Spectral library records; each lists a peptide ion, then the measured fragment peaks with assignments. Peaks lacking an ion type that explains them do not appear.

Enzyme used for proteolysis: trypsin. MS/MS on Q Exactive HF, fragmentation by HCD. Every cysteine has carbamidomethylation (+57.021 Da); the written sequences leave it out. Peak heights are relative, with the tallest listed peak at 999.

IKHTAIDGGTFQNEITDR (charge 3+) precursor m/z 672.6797
101.072 157 Imm-Q
110.072 259 Imm-H
120.081 873 Imm-F
158.092 93 y1-17
175.119 999 y1
239.113 92 internal-HT
242.187 84 b2
276.136 85 internal-FQ
290.146 97 y2
391.194 389 y3
429.211 160 y7-18(2+)
488.766 116 b10-18(2+)
504.278 398 y4
551.328 93 b5
615.314 90 y5-18
633.321 221 y5
730.336 131 y6-17
747.363 690 y6
857.411 111 y7-18
858.398 372 y7-17
875.423 318 y7
976.518 105 b10-18
994.540 101 b10
995.538 104 b10+i
1022.491 138 y8
Assignment confidence: 98%

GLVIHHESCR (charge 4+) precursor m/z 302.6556
110.072 999 Imm-H
112.087 40 Imm-R-17
143.118 544 a2
158.093 37 y1-17
175.119 167 y1
223.156 90 internal-IH-28
247.131 51 internal-HH-28
251.150 245 internal-IH
267.109 56 y4-18(2+)
275.125 146 internal-HH
335.150 57 y2
344.645 421 y5(2+)
350.218 59 internal-VIH
404.168 84 y3-18
413.175 519 y6(2+)
422.183 191 y3
469.717 105 y7(2+)
533.216 80 y4-18
551.225 357 y4
671.263 40 y5-17
688.283 584 y5
Assignment confidence: 99%